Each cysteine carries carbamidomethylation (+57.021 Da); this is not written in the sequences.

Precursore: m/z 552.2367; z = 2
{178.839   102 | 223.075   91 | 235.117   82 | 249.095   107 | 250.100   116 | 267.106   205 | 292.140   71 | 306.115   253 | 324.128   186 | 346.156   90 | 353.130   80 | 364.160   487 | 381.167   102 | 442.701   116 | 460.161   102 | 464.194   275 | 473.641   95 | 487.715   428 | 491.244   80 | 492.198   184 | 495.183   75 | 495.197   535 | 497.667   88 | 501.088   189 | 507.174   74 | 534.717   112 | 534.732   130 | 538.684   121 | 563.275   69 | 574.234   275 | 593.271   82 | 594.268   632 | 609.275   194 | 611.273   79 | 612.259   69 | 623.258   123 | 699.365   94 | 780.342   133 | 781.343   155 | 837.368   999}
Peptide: EHGWVMCGK 0.99
Mods: only the fixed ones
Calculated monoisotopic mass: 1102.4688 Da
Mass error: -9.0 ppm
Matched intensity: 58%
Bond coverage: 6 of 8
Order not fixed by the main ion series: C7-K9
Assignments: b2-18 249.10, b2 267.11, b3-18 306.12, b3 324.13, y3 364.16, y8^2 487.72, b4-18 492.20, y4 495.20, y5 594.27, b5 609.28, y6 780.34, y7 837.37

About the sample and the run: The study asks how antifreeze protein III (AFP III) protects cynomolgus macaque sperm during cryopreservation. Sperm proteomes of three groups were compared: fresh sperm, sperm frozen-thawed without AFP III, and sperm frozen-thawed with 0.1 µg/ml AFP III. The sample: organism: Macaca fascicularis; material: sperm. The enzyme used for digestion was trypsin. Instrument = timsTOF Pro.